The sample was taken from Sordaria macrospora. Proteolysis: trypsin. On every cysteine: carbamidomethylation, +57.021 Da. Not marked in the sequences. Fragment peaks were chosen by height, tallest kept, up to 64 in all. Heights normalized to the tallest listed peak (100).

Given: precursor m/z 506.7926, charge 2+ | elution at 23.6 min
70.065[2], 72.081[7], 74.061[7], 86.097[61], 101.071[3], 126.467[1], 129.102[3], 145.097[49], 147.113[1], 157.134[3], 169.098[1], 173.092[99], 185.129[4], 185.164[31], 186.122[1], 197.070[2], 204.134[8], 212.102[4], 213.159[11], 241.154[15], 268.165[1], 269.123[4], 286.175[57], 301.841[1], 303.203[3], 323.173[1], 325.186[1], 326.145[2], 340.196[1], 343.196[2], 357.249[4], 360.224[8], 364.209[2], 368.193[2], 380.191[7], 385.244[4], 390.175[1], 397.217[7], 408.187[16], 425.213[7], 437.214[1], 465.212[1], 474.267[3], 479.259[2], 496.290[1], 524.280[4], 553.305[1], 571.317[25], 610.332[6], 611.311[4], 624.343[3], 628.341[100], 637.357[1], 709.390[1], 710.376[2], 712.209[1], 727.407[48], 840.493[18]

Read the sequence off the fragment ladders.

Charge 2+ and m/z 506.7926 put the neutral mass of the precursor at 1011.571 Da.

We read the y series from the C-terminus, starting from water plus a proton (19.018):
y1 147.113: +128.095 = K
y2 204.134: +57.021 = G
y3 303.203: +99.069 = V
y4 360.224: +57.021 = G
y5 474.267: +114.043 = N
y6 571.317: +97.050 = P
y7 628.341: +57.024 = G
y8 727.407: +99.066 = V
y9 840.493: +113.086 = L/I
Subtracting the last y ion from MH+: 172.08 = a gap (could be A + T, in either order)

b-ion ladder, read starting at the N-terminus, from a single proton (1.007):
b2 173.092: +172.085 = a gap (could be A + T, in either order)
b3 286.175: +113.083 = L/I
b4 385.244: +99.069 = V
b ion 710.376: +325.132 = residues left unassigned
Taking water and the last b ion from MH+ leaves 284.19 = a gap (could be K + R, in either order)

So far the sequence reads (172.085 Da)LVGPNGVGK, with masses in place of the unread parts. Read L as L or I.

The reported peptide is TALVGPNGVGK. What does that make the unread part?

The gap of 172.085 is TA, calculated 172.085.
The whole peptide comes to 1011.571 Da, against 1011.571 measured.

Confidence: secure, 99%
Fragment ions:
70.065 → imm P
72.081 → imm V
74.061 → a1
86.097 → imm L/I
129.102 → y1-18
145.097 → a2
147.113 → y1
157.134 → int AL-28
173.092 → b2
185.129 → int AL
185.164 → int LV-28
186.122 → y2-18
204.134 → y2
212.102 → int PN
213.159 → int LV
268.165 → b3-18
269.123 → int GPN
286.175 → b3
303.203 → y3
326.145 → int GPNG
343.196 → y4-17
357.249 → a4
360.224 → y4
364.209 → y8^2+
368.193 → int VGPN
385.244 → b4
425.213 → int PNGVG
474.267 → y5
571.317 → y6
611.311 → y7-17
628.341 → y7
710.376 → b8
727.407 → y8
840.493 → y9